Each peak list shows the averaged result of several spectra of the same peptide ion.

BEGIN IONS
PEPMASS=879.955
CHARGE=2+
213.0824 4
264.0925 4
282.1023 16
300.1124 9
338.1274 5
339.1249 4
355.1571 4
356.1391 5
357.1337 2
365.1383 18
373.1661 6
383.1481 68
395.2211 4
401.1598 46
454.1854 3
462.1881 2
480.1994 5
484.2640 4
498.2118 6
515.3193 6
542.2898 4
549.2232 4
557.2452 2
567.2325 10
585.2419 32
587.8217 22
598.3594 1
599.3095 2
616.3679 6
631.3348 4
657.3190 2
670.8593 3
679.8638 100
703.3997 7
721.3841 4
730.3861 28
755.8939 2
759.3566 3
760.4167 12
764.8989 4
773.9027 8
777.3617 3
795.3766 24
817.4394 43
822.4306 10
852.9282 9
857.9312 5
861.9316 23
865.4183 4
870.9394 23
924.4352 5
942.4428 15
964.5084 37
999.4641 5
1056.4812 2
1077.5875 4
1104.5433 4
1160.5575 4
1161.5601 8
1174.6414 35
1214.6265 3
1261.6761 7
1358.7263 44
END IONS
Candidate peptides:
#1 DPSTPSPIFGGSTGGLLR, probability 99%
Molecular formula: C77H123N21O26 | Bonds covered: 13 of 17
Matched peaks: 213.0824 is b2; 282.1023 is b3-18; 300.1124 is b3; 373.1661 is a4; 383.1481 is b4-18; 395.2211 is int(PSPI); 401.1598 is b4; 480.1994 is b5-18; 498.2118 is b5; 515.3193 is y5; 542.2898 is int(PSPIF); 557.2452 is a6; 567.2325 is b6-18; 585.2419 is b6; 587.8217 is y12(2+); 598.3594 is y6-18; 599.3095 is int(PSPIFG); 616.3679 is y6; 631.3348 is y13(2+); 670.8593 is y14-18(2+); 679.8638 is y14(2+); 703.3997 is y7; 721.3841 is y15-18(2+); 730.3861 is y15(2+); 760.4167 is y8; 764.8989 is y16-18(2+); 773.9027 is y16(2+); 777.3617 is b8-18; 795.3766 is b8; 817.4394 is y9; 822.4306 is y17(2+); 870.9394 is p-18(2+); 924.4352 is b9-18; 942.4428 is b9; 964.5084 is y10; 999.4641 is b10; 1056.4812 is b11; 1077.5875 is y11; 1174.6414 is y12; 1261.6761 is y13; 1358.7263 is y14

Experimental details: The material is from Zea mays. Fragmentation used: CID.